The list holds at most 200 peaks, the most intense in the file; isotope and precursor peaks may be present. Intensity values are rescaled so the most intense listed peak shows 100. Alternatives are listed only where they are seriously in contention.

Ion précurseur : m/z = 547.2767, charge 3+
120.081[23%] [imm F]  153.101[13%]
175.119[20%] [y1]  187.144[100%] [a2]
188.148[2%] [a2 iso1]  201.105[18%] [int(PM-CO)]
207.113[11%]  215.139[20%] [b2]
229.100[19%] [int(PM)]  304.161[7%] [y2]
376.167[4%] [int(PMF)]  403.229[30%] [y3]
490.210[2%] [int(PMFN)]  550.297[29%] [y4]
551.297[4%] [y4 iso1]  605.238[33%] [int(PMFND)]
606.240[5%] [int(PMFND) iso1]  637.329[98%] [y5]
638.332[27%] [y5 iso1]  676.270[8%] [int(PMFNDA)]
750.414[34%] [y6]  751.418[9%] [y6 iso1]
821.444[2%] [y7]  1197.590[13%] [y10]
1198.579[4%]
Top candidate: TLPMFNDALSFVER (99%)
Error: +0.4 ppm
Organism: Pseudomonas putida

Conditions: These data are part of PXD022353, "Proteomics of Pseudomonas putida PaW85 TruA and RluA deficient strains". Species of origin: Pseudomonas putida KT2440. Sample details: strain: PaW85 (KT2440 isogenic); material: whole cells; genotype: truA deletion; medium: M9 glucose + casamino acids; time: mid-log phase. Digestion protease: trypsin. Which instrument? LTQ Orbitrap XL.